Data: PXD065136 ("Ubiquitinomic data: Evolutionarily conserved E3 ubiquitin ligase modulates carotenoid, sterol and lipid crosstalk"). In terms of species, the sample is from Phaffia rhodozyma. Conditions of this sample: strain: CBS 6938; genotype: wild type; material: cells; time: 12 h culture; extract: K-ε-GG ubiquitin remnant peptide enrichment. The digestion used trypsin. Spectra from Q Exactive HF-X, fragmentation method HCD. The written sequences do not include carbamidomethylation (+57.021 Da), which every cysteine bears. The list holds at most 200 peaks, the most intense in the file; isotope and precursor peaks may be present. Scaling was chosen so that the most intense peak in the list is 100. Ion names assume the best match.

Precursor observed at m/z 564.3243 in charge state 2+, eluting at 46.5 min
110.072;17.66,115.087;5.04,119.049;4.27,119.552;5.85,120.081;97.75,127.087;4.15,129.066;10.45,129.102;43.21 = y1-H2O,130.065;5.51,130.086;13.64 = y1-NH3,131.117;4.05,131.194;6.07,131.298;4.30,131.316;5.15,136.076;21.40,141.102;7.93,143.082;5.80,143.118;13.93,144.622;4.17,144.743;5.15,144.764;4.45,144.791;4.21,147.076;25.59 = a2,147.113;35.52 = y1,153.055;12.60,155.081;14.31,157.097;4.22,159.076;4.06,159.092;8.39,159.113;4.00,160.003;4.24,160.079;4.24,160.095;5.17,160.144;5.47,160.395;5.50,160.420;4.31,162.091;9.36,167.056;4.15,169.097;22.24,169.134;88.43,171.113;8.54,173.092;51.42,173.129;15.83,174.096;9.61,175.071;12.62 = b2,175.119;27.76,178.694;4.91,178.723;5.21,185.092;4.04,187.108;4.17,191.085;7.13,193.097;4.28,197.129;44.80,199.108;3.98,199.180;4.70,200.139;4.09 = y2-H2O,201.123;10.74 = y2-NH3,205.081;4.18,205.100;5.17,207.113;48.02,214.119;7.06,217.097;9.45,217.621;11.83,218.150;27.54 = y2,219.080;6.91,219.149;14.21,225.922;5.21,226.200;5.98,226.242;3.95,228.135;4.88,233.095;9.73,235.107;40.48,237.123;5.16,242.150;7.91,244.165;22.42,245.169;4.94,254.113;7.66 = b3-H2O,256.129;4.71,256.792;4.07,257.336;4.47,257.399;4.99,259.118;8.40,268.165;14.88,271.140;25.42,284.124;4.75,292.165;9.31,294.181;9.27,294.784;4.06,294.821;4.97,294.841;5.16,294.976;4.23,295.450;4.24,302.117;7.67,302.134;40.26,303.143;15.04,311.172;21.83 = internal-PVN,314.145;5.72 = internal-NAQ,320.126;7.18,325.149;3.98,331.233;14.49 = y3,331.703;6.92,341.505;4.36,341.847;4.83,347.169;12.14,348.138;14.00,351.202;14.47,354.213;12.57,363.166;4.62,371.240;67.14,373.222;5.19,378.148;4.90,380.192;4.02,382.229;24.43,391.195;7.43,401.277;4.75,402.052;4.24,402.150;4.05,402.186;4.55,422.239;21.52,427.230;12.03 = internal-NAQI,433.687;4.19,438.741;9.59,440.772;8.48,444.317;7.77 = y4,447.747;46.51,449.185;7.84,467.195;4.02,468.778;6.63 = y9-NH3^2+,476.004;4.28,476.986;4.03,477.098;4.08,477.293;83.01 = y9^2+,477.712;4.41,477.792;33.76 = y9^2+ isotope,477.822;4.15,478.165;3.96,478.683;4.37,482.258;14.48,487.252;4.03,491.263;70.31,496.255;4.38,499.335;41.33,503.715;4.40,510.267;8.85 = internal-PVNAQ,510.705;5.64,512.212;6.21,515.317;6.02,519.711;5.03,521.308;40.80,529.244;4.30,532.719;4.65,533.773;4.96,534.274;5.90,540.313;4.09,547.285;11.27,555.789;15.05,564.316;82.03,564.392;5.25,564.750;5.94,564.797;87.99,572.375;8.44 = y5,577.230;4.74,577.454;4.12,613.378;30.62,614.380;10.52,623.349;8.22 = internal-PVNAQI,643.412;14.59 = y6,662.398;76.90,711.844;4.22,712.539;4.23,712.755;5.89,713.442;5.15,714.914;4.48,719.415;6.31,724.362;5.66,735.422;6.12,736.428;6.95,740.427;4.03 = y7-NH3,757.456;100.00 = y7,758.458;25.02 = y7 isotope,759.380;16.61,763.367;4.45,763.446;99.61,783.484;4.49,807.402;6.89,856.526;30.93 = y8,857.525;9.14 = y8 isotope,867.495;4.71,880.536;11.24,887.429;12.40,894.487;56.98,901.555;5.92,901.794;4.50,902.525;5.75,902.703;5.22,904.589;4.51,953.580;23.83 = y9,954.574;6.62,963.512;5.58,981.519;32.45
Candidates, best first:
- SSPVNAQILAK, probability 99%
Modifications: none
Molecular formula: C49H86N14O16
Theoretical neutral mass: 1126.6346 Da
Cleavages seen: 9 of 10
Protein's organism: Phaffia rhodozyma
Stretches of unproven order: none